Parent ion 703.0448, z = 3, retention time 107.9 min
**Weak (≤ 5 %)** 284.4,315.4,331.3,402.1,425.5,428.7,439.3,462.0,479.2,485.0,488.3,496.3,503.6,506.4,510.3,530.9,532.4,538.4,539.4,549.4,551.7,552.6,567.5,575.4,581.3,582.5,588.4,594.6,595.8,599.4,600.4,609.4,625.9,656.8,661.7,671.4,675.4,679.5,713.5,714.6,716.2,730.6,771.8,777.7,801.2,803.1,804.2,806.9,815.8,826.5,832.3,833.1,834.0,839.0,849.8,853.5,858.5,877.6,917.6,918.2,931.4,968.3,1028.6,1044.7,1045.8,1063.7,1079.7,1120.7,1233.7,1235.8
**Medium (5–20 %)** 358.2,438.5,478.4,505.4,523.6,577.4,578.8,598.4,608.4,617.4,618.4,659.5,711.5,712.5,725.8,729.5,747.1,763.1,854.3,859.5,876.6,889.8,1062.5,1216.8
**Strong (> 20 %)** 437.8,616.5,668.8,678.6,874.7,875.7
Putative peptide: VM[Oxidation]IQSEGLTGSNLLAAFIAR - tentative, 40%; or something unlisted - tentative, 60%
Observed mass: 2106.113 Da
Peak identities:
- y8++ or b8++, 437.8
- b5, 575.4
- y5, 577.4
- y8 or y17++, 874.7

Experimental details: Species in the dataset: Triticum aestivum and [Pennisetum] glaucum subsp. monodii. Conditions of this sample: extract: total protein, SDS-PAGE pre-fractionated, in-gel tryptic digest. Digestion: trypsin. Mass spectrometer LTQ Orbitrap Elite, fragmentation CID. Low-resolution MS/MS; allow 0.5 m/z on fragment masses.